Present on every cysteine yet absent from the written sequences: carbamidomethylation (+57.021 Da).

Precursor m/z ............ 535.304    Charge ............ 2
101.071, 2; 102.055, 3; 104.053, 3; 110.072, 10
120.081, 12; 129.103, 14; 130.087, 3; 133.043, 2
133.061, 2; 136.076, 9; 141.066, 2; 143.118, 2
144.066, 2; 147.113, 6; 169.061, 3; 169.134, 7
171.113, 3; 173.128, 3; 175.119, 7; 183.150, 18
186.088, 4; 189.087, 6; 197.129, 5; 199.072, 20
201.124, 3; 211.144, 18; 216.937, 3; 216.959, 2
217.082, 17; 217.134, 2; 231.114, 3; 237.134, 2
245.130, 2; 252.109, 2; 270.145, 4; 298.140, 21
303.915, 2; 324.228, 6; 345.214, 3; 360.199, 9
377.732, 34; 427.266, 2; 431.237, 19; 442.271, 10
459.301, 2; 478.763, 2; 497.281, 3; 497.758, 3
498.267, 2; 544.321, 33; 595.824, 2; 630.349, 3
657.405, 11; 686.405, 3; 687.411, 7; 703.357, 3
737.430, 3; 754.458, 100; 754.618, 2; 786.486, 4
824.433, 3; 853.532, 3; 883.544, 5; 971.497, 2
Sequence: DTVPLLAGGAR
Assignment confidence: very high, 99%
Mods: none; Calculated mass: 1068.5928 Da; Intensity explained: 69%; Bonds covered: 7 of 10; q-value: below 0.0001; Organism: Mus musculus; Neutral mass: 1068.593 Da; Residues whose order the peaks leave open: D1-T2, G8-A10
Identified fragments: 169.134 [internal VP-CO]; 173.128 [internal TV-CO]; 175.119 [y1+]; 183.150 [internal PL-CO]; 186.088 [internal AGG]; 189.087 [a2+]; 197.129 [internal VP]; 199.072 [b2-H2O+]; 201.124 [internal TV]; 211.144 [internal PL]; 217.082 [b2+]; 298.140 [b3-H2O+]; 324.228 [internal PLL]; 360.199 [y4+]; 377.732 [y8++]; 427.266 [y9++]; 431.237 [y5+]; 544.321 [y6+]; 657.405 [y7+]; 737.430 [y8-NH3+]; 754.458 [y8+]; 853.532 [y9+]

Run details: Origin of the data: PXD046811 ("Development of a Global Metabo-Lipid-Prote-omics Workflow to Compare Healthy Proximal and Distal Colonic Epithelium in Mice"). This one is from Mus musculus. Enzyme: trypsin. Data were collected with HCD fragmentation on Q Exactive HF-X.